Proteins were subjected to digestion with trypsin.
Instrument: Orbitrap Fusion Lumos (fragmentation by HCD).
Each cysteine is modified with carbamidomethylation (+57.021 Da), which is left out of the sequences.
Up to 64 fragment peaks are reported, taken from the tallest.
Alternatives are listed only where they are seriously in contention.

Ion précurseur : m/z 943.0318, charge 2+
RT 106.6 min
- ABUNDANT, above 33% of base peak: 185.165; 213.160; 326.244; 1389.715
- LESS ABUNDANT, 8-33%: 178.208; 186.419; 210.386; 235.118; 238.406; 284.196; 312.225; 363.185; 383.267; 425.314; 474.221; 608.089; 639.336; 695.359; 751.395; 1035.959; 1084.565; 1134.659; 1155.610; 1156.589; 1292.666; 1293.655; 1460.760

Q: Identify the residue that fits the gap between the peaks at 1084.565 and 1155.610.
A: The distance between the peaks is 71.045, which fits the residue mass of alanine (A), 71.037.

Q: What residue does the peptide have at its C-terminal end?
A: Lysine (K)

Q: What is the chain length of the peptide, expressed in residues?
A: 17 residues long.

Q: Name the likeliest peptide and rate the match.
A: IVLVAPHAGYIFIQTDK
Estimated probability: 99%

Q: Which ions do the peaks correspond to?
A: 363.185 is y3, 751.395 is y6, 1084.565 is y9, 1155.610 is y10, 1292.666 is y11, 1389.715 is y12, 695.359 is y12++, 1460.760 is y13, 213.160 is b2, 326.244 is b3, 425.314 is b4, 1134.659 is b11, 474.221 is y4-NH3, 185.165 is a2, 235.118 is internal PH, 284.196 is internal LVA, 312.225 is internal VLV, 383.267 is internal VLVA